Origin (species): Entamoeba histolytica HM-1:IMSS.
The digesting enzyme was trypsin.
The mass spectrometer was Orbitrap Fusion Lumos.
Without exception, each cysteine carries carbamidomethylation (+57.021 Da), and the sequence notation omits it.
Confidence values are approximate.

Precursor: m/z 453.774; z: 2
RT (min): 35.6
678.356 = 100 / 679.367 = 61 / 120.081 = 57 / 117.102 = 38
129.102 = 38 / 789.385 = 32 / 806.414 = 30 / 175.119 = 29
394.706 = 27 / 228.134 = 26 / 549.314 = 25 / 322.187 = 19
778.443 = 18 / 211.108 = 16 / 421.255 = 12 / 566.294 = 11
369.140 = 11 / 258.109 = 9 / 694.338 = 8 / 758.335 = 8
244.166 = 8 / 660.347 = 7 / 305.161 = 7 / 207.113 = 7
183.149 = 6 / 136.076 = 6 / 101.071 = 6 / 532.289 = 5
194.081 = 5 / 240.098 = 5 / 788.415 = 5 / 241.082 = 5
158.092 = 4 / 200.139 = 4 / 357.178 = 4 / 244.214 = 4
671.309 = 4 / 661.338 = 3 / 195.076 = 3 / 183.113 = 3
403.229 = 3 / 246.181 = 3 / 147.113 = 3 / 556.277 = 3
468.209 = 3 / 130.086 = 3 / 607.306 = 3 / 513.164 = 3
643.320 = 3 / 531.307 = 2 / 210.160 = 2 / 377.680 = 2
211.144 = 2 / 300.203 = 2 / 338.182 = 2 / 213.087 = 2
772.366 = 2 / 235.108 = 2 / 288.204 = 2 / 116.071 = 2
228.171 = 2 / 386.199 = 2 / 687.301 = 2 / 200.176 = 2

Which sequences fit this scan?
KVLYIDR
Estimated probability: 0.99

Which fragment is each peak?
ion	m/z
imm(Y)	136.076
y1-NH3	158.092
y1	175.119
a2	200.176
b2-H2O	210.160
b2-NH3	211.144
b2	228.171
b5-H2O^2	300.203
y3-NH3	386.199
y3	403.229
y4	566.294
y5	679.367
y6	778.443
Probably co-isolated: VQEQVFR (2+, m/z 453.25): b2 228.134, y2 322.187, b3 357.178, y3 421.255, y4 549.314, y5 678.356, y6 806.414